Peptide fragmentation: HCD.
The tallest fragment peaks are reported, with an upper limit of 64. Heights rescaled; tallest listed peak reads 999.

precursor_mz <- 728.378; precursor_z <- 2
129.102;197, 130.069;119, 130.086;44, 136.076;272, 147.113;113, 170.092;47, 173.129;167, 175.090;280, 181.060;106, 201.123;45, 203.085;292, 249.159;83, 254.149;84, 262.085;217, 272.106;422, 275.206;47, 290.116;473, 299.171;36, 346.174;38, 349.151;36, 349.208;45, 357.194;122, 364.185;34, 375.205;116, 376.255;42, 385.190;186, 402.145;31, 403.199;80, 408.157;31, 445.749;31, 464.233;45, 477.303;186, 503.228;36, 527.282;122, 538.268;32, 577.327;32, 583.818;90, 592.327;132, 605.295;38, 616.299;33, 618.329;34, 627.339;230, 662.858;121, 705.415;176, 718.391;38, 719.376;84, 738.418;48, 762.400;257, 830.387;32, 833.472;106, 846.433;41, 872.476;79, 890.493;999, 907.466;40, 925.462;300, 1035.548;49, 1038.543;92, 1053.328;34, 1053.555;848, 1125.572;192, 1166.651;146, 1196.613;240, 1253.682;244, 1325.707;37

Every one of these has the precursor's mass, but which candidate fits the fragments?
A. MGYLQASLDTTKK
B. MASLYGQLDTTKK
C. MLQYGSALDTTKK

Result: B, MASLYGQLDTTKK.

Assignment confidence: very high
Marked peaks:
y_1 147.113
y_2 275.206
y_3 376.255
y_4 477.303
y_5 592.327
y_6 705.415
y_7 833.472
y_8 890.493
y_8++ 445.749
y_9 1053.555
y_9++ 527.282
y_10++ 583.818
y_11 1253.682
y_11++ 627.339
y_12++ 662.858
b_2 203.085
b_3 290.116
b_4 403.199
y_1-H2O 129.102
y_1-NH3 130.086
y_8-H2O 872.476
y_9-H2O 1035.548
y_11-H2O++ 618.329
b_3-H2O 272.106
b_4-H2O 385.190
a_2 175.090
a_4 375.205
prec-H2O++ 719.376
SL-CO internal 173.129
SL internal 201.123
GQL internal 299.171
SLY-H2O internal 346.174
YGQ internal 349.151
SLY internal 364.185
immonium Y 136.076